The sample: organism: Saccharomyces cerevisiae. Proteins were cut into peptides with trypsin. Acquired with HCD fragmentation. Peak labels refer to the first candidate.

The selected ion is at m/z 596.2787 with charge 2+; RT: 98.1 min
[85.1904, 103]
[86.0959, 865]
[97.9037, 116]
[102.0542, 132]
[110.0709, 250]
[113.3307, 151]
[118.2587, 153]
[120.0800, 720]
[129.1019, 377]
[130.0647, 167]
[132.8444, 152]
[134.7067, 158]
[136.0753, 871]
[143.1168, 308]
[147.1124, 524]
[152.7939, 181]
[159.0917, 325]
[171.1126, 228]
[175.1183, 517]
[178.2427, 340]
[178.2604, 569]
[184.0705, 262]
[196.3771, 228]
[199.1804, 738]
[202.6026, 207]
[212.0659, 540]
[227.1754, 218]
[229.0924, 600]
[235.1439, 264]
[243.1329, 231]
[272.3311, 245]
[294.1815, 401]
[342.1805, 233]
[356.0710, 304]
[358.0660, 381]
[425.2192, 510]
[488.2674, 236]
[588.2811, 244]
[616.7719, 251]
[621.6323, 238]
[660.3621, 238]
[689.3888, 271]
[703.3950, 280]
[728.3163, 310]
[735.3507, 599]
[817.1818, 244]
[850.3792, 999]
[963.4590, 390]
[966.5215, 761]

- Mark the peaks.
  147.1124 is y1 +K | 294.1815 is y2 +F | 425.2192 is y3 +M | 588.2811 is y4 +Y | 735.3507 is y5 +F | 850.3792 is y6 +D | 963.4590 is y7 +L | 229.0924 is b2 +NN | 342.1805 is b3 +L | 129.1019 is y1-H2O | 212.0659 is b2-NH3 | 86.0959 is Imm-L/I | 120.0800 is Imm-F | 136.0753 is Imm-Y

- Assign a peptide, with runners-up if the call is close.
  NNLDFYMFK
P(correct): 0.99
Not ruled out: -

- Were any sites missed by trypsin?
  None were missed.